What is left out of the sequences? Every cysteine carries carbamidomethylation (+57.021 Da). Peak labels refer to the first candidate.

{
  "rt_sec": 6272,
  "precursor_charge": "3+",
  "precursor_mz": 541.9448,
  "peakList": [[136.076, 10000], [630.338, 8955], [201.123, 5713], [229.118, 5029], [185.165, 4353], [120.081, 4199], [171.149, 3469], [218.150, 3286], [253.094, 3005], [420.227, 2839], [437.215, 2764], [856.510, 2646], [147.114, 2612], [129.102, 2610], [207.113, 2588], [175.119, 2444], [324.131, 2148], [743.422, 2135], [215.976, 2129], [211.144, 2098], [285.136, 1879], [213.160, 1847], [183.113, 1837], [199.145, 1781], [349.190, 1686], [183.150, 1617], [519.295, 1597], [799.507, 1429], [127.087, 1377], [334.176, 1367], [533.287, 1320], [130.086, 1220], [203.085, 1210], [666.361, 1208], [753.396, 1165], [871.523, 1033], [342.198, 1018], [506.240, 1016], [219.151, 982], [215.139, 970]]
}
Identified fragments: 147.114 -> y(1) | 218.150 -> y(2) | 349.190 -> y(3) | 420.227 -> y(4) | 519.295 -> y(5) | 666.361 -> y(6) | 753.396 -> y(7) | 437.215 -> b(4) | 129.102 -> y(1)-H2O | 130.086 -> y(1)-NH3 | 201.123 -> y(2)-NH3 | 324.131 -> internal AHD | 334.176 -> internal SFV | 120.081 -> immonium F | 136.076 -> immonium Y
Proposed peptide: IAHDISAYSFVAMAK (confidence 99%)
Molecular formula: C74H114N18O21S
Calculated mass: 1622.8127 Da
Bond coverage: 8 of 14
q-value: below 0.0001
Species: Proteus mirabilis
Looks chimeric with: EVILPLMNR (2+, m/z 542.81): 175.119 -> y(1) | 229.118 -> b(2) | 533.287 -> y(4) | 630.338 -> y(5) | 743.422 -> y(6) | 856.510 -> y(7)

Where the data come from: The study covers Candida albicans and Proteus mirabilis HI4320. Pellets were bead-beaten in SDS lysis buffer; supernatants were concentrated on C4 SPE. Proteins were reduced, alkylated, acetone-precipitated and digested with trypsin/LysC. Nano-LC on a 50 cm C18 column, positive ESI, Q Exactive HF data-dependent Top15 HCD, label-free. Sample details: strain: HI4320; medium: KBM cell culture medium; treatment: none (unconditioned medium); time: 5 h. Proteolysis was carried out with trypsin. Measured on Q Exactive HF.